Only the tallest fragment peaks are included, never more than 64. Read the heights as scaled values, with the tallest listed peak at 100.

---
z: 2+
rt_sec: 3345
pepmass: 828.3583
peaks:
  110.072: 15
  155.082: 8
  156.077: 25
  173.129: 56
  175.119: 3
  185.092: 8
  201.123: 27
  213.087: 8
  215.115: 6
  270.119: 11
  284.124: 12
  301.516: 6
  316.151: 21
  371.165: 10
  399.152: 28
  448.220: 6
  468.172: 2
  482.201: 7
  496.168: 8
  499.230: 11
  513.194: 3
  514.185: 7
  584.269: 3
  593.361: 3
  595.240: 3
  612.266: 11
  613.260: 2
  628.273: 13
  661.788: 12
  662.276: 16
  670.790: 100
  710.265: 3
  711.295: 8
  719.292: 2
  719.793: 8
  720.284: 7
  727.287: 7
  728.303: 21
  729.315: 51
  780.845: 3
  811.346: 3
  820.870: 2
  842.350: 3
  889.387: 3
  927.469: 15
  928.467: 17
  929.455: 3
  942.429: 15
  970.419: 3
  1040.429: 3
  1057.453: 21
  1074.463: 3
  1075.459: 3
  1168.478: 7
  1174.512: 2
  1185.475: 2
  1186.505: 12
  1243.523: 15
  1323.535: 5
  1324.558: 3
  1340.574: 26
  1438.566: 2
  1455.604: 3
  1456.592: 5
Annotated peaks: 156.077 [y1], 270.119 [y2], 371.165 [y3], 499.230 [y4], 628.273 [y5], 729.315 [y6], 942.429 [y8], 1057.453 [y9], 1186.505 [y10], 1243.523 [y11], 1340.574 [y12], 670.790 [y12^2+], 1455.604 [y13], 728.303 [y13^2+], 201.123 [b2], 316.151 [b3], 482.201 [y4-17], 711.295 [y6-18], 811.346 [y7-17], 1040.429 [y9-17], 1168.478 [y10-18], 613.260 [y11-18^2+], 1323.535 [y12-17], 661.788 [y12-18^2+], 662.276 [y12-17^2+], 1438.566 [y13-17], 719.292 [y13-18^2+], 719.793 [y13-17^2+], 173.129 [a2], 155.082 [internal PG], 185.092 [internal DP-28], 213.087 [internal DP], 284.124 [internal PGE], 399.152 [internal DPGE], 513.194 [internal PGEDN], 612.266 [internal PGEDNV], 110.072 [immonium H]
Peptide call: SIDPGEDNVTEQTNH
ID confidence: 99%
Modifications: none | Monoisotopic mass: 1654.7071 Da | Precursor mass error: -3.0 ppm | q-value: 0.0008 | Source protein: SWI/SNF related BAF chromatin remodeling complex subunit C1 (SMARCC1, A0A8V1ADU0) | Location: 438-452 | Order not fixed by the main ion series: S1-I2, N8-V9

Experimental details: The sample: organism: Gallus gallus; fraction: high-pH fraction 7. Digested with trypsin. Spectra were acquired by HCD fragmentation; the instrument was Q Exactive.